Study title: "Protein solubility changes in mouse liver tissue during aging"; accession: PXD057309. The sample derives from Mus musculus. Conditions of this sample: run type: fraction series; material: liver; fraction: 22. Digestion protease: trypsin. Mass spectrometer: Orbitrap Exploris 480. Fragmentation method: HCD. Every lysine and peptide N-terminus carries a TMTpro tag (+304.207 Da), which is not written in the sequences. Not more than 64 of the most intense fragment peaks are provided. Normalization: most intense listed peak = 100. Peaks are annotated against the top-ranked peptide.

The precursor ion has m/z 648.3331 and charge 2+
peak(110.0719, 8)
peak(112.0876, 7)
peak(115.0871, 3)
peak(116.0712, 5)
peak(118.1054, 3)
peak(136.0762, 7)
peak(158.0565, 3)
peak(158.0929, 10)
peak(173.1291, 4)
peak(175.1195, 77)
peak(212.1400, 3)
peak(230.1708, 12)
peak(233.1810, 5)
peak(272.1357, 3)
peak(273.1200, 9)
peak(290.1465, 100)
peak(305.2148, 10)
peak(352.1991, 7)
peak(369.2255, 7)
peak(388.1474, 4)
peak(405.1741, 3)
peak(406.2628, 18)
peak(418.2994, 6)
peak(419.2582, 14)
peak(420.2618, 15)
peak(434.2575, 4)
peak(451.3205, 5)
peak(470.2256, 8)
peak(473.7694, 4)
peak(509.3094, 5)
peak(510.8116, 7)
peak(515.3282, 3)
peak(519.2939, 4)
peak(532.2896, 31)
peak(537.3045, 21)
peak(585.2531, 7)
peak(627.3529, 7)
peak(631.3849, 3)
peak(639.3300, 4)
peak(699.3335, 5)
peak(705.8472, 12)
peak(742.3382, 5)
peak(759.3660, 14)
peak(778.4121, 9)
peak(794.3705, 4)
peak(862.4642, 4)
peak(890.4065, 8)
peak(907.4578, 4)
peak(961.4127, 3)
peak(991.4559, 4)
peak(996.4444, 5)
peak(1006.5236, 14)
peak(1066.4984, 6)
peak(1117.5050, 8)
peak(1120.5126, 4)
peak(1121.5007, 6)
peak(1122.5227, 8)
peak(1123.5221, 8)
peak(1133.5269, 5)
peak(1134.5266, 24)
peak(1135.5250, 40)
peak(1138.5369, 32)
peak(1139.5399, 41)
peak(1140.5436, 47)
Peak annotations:
  112.0876 R-NH3 immonium
  158.0929 y1-NH3+
  175.1195 y1+
  272.1357 y2-H2O+
  273.1200 y2-NH3+
  290.1465 y2+
  305.2148 cleaved tag
  388.1474 y3-NH3+
  405.1741 y3+
  406.2628 b1+
  470.2256 int. PSGLD
  509.3094 a2+
  519.2939 b2-H2O+
  537.3045 b2+
  585.2531 int. PSGLDD
  639.3300 parent-H2O++
  742.3382 y7-NH3+
  759.3660 y7+
  778.4121 b5+
  890.4065 y8+
  1006.5236 b7+
Shortlist:
1. TMPSGLDDR | 99%
Modifications: only the fixed ones
Elemental formula: C47[13C]7H91N13[15N]2O19S
Error: +0.4 ppm
Matched intensity: 44%
Protein's organism: Mus musculus
Measured neutral mass: 1294.652 Da
Order not fixed by the main ion series: P3-G5